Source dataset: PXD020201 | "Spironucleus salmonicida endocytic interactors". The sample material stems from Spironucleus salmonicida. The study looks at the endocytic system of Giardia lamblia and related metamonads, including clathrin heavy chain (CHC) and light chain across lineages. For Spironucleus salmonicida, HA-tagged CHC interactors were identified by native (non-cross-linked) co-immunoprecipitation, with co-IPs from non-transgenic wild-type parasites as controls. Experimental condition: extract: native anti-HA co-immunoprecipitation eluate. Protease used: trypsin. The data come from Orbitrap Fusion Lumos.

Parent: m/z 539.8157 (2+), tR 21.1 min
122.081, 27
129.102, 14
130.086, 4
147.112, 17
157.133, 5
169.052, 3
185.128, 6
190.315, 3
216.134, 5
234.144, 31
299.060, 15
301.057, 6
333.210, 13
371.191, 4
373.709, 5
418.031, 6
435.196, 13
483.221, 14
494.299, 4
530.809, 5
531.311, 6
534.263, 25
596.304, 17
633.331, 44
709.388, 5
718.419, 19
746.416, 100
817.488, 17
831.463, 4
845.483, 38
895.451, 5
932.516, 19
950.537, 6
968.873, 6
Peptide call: RYDVVLVSK (confidence 99%)
Chemical formula: C49H83N13O14 | Monoisotopic mass: 1077.6182 Da | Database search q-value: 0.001 | Taxon: Spironucleus salmonicida | Measured neutral mass: 1077.617 Da | Residues the ladder does not order: R1-D3
Ion assignments:
y1	147.11
y2	234.14
y3	333.21
b3	435.20
b4	534.26
b5	633.33
b6	746.42
b6^2	373.71
b7	845.48
b8	932.52
y1-H2O	129.10
y1-NH3	130.09
y2-H2O	216.13
a6	718.42
a7	817.49
precursor-H2O^2	530.81